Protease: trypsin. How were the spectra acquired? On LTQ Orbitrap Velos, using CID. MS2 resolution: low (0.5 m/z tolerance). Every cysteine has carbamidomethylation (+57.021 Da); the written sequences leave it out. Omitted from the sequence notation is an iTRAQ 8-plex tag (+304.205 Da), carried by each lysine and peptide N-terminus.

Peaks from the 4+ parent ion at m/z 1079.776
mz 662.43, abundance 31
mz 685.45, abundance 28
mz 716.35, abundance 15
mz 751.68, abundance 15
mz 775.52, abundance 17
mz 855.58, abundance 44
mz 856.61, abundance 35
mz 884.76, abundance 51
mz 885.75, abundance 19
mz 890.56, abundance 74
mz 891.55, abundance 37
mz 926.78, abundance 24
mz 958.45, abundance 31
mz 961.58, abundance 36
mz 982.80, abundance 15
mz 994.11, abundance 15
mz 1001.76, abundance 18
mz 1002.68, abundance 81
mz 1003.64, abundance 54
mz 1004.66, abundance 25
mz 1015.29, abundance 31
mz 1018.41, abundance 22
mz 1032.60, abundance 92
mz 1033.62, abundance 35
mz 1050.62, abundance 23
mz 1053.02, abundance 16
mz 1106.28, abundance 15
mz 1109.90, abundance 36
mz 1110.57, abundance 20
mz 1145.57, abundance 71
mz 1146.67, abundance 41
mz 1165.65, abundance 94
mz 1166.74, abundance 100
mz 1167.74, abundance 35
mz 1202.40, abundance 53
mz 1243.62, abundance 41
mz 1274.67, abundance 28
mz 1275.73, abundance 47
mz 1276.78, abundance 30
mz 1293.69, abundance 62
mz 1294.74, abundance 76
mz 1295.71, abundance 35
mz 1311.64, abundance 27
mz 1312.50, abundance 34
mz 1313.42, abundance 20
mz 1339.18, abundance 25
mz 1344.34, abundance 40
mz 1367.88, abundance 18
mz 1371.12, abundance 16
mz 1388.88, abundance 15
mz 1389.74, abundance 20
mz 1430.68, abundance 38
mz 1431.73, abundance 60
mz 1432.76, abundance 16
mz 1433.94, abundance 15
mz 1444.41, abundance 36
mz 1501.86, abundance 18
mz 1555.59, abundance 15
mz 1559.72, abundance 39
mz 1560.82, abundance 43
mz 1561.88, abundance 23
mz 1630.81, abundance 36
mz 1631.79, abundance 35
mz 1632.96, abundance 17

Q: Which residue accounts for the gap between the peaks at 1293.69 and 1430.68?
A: Taking the difference yields 136.99, in agreement with histidine (H), residue mass 137.06.

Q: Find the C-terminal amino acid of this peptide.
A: Arginine [R].

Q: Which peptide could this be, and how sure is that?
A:
1) NNEIDAAIENIEHM(+15.99)LASENQTVEHQYFGLSYLFR [near certain]

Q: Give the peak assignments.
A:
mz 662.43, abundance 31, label b3
mz 685.45, abundance 28, label y5
mz 716.35, abundance 15, label none
mz 751.68, abundance 15, label b11++
mz 775.52, abundance 17, label b4
mz 855.58, abundance 44, label y7
mz 856.61, abundance 35, label none
mz 884.76, abundance 51, label b13++
mz 885.75, abundance 19, label none
mz 890.56, abundance 74, label b5
mz 891.55, abundance 37, label b5 isotope
mz 926.78, abundance 24, label none
mz 958.45, abundance 31, label none
mz 961.58, abundance 36, label b6
mz 982.80, abundance 15, label none
mz 994.11, abundance 15, label none
mz 1001.76, abundance 18, label y16++
mz 1002.68, abundance 81, label y8
mz 1003.64, abundance 54, label y8 isotope
mz 1004.66, abundance 25, label none
mz 1015.29, abundance 31, label none
mz 1018.41, abundance 22, label none
mz 1032.60, abundance 92, label b7
mz 1033.62, abundance 35, label b7 isotope
mz 1050.62, abundance 23, label none
mz 1053.02, abundance 16, label none
mz 1106.28, abundance 15, label none
mz 1109.90, abundance 36, label y18++
mz 1110.57, abundance 20, label none
mz 1145.57, abundance 71, label none
mz 1146.67, abundance 41, label none
mz 1165.65, abundance 94, label y9
mz 1166.74, abundance 100, label none
mz 1167.74, abundance 35, label none
mz 1202.40, abundance 53, label none
mz 1243.62, abundance 41, label none
mz 1274.67, abundance 28, label b9
mz 1275.73, abundance 47, label none
mz 1276.78, abundance 30, label none
mz 1293.69, abundance 62, label y10
mz 1294.74, abundance 76, label none
mz 1295.71, abundance 35, label none
mz 1311.64, abundance 27, label none
mz 1312.50, abundance 34, label none
mz 1313.42, abundance 20, label none
mz 1339.18, abundance 25, label none
mz 1344.34, abundance 40, label none
mz 1367.88, abundance 18, label none
mz 1371.12, abundance 16, label none
mz 1388.88, abundance 15, label b10
mz 1389.74, abundance 20, label none
mz 1430.68, abundance 38, label y11
mz 1431.73, abundance 60, label none
mz 1432.76, abundance 16, label none
mz 1433.94, abundance 15, label none
mz 1444.41, abundance 36, label none
mz 1501.86, abundance 18, label b11
mz 1555.59, abundance 15, label none
mz 1559.72, abundance 39, label y12
mz 1560.82, abundance 43, label y12 isotope
mz 1561.88, abundance 23, label none
mz 1630.81, abundance 36, label b12
mz 1631.79, abundance 35, label b12 isotope
mz 1632.96, abundance 17, label none